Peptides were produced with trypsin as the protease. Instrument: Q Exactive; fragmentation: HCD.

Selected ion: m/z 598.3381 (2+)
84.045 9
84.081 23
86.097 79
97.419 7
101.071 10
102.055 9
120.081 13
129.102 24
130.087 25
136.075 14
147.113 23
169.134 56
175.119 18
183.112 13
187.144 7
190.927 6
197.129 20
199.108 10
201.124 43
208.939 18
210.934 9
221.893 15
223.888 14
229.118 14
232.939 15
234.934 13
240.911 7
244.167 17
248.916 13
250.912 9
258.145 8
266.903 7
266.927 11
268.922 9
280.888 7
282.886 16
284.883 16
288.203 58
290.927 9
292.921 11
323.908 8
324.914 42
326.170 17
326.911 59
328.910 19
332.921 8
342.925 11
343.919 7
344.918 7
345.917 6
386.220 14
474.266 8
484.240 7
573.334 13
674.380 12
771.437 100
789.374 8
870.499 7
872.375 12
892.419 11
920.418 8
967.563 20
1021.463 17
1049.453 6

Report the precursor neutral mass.
Take the m/z, subtract 1.00728, multiply what remains by 2, and you get 1194.662 Da.

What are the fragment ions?
y1 +R: 175.119
y2 +L: 288.203
y4 +AD: 474.266
y5 +V: 573.334
y6 +T: 674.380
y7 +P: 771.437
y7++: 386.220
y8 +V: 870.499
y9 +P: 967.563
b2 +DL: 229.118
b3 +P: 326.170
a2: 201.124
internal PTVAD: 484.240
immonium L/I: 86.097

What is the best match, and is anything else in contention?
1) DLPVPTVADLR [99%]

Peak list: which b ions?
b2 and b3.